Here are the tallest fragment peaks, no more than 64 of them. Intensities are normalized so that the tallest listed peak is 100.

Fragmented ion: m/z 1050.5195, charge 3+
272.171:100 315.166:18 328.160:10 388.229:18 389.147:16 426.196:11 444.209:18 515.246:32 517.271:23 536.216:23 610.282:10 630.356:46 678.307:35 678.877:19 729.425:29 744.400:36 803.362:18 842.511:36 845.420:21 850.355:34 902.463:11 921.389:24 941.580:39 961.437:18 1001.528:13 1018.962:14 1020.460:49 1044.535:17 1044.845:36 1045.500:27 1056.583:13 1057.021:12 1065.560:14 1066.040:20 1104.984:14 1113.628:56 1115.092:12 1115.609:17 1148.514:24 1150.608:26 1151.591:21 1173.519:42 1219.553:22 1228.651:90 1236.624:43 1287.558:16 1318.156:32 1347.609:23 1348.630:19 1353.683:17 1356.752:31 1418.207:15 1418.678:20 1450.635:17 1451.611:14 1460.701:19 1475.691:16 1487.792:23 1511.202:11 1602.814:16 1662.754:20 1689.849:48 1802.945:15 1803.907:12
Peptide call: KADEAYGDAVQAQISDMKDGDVLVLENVR
ID confidence: almost certain, 99%
Calculated mass: 3148.5347 Da
Mass error: +0.6 ppm
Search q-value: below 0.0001
Measured neutral mass: 3148.537 Da
Fragment matches: 388.229 (y3 +NVR), 517.271 (y4 +E), 630.356 (y5 +L), 729.425 (y6 +V), 842.511 (y7 +L), 941.580 (y8 +V), 1113.628 (y10 +GD), 1228.651 (y11 +D), 1356.752 (y12 +K), 678.877 (y12 2+), 1487.792 (y13 +M), 744.400 (y13 2+), 1602.814 (y14 +D), 1689.849 (y15 +S), 845.420 (y15 2+), 1802.945 (y16 +I), 1001.528 (y18 2+ +AQ), 1065.560 (y19 2+ +Q), 1115.092 (y20 2+ +V), 1150.608 (y21 2+ +A), 1236.624 (y23 2+ +GD), 1318.156 (y24 2+ +Y), 1353.683 (y25 2+ +A), 1418.207 (y26 2+ +E), 1475.691 (y27 2+ +D), 1511.202 (y28 2+ +A), 315.166 (b3 +KAD), 444.209 (b4 +E), 515.246 (b5 +A), 678.307 (b6 +Y), 850.355 (b8 +GD), 921.389 (b9 +A), 1020.460 (b10 +V), 1148.514 (b11 +Q), 1219.553 (b12 +A), 610.282 (b12 2+), 1347.609 (b13 +Q), 1460.701 (b14 +I), 1662.754 (b16 +SD), 961.437 (b18 2+ +MK), 1018.962 (b19 2+ +D), 1104.984 (b21 2+ +GD), 1057.021 (y19-NH3 2+), 426.196 (b4-H2O), 1044.845 (precursor-NH3 3+), 328.160 (internal QAQ)
Looks chimeric with: FIC(+57.02)DIYNPDGTPFDGDPR/2 at m/z 1049.96, with 272.171 (y2), 536.216 (b4), 803.362 (y7), 1173.519 (y11), 1287.558 (y12)

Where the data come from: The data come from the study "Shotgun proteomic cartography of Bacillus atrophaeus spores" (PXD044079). Sample source (organism): Bacillus atrophaeus ATCC 9372. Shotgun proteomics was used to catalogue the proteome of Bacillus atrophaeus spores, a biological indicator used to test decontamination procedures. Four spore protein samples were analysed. The sample was digested using trypsin. Note that the instrument was Q Exactive HF.